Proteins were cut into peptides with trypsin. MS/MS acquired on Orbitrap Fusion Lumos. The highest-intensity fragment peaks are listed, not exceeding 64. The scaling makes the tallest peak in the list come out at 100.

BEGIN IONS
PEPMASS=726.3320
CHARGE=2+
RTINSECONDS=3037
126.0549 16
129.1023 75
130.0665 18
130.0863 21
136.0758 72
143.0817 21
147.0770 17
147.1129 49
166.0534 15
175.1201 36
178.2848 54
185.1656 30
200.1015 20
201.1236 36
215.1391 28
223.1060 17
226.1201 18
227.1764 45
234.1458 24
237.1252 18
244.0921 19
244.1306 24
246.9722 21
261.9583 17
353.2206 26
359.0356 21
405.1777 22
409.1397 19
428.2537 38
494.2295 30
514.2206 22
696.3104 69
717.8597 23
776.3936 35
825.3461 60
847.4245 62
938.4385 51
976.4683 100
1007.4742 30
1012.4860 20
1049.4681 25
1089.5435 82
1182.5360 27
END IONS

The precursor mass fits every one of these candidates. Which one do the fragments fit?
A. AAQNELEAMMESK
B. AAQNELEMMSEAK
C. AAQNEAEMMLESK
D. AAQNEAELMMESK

A, i.e. AAQNELEAMMESK. A count of matched b and y ions gives 8 for A, 6 for B, 5 for C and 6 for D.

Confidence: 99%
Peak labels:
mz,ion
129.1023,y1-H2O
130.0863,y1-NH3
143.0817,b2
147.1129,y1
234.1458,y2
494.2295,y4
514.2206,b5
696.3104,y6
825.3461,y7
938.4385,y8
1049.4681,y9-H2O